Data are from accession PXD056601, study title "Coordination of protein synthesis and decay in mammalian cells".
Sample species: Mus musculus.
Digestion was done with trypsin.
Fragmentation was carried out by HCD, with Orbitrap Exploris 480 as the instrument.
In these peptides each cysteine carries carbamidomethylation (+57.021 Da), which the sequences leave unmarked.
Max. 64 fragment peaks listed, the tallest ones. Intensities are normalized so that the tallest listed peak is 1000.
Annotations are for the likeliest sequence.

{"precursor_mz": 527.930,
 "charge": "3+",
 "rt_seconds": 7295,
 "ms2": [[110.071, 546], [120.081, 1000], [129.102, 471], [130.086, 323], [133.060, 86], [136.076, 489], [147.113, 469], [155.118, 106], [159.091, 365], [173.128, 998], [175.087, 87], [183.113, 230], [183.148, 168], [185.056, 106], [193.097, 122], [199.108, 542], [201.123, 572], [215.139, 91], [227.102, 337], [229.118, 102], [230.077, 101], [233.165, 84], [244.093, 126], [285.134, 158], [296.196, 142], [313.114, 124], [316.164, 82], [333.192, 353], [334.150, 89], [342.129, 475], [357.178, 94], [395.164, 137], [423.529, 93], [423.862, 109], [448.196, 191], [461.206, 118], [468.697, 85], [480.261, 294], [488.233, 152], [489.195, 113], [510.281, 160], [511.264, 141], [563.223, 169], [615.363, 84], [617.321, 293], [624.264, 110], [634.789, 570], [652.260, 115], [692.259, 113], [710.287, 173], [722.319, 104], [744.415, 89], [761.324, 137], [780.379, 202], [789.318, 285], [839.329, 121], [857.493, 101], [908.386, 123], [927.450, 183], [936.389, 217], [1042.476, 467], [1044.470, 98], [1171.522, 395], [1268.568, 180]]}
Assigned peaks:
147.11	y1 +K
333.19	y2 +W
480.26	y3 +F
617.32	y4 +H
780.38	y5 +Y
927.45	y6 +F
1042.48	y7 +D
1171.52	y8 +E
1268.57	y9 +P
634.79	y9++
423.53	y9+++
201.12	b2 +LS
129.10	y1-H2O
130.09	y1-NH3
316.16	y2-NH3
183.11	b2-H2O
296.20	b3-H2O
173.13	a2
199.11	int. PE-CO
227.10	int. PE
285.13	int. HF
342.13	int. PED
448.20	int. FYH
489.20	int. PEDF
563.22	int. DFYH
652.26	int. PEDFY
789.32	int. PEDFYH
110.07	Imm-H
120.08	Imm-F
136.08	Imm-Y
159.09	Imm-W
423.86	y9+++ M+1
Peptide: LSLPEDFYHFWK [confident]
Mods: none
Molecular formula: C79H104N16O19
Share of listed intensity explained: 75%
Bonds covered: 10 of 11
Protein: Histone PARylation factor 1 (Hpf1, Q8CFE2)
Neutral mass: 1580.768 Da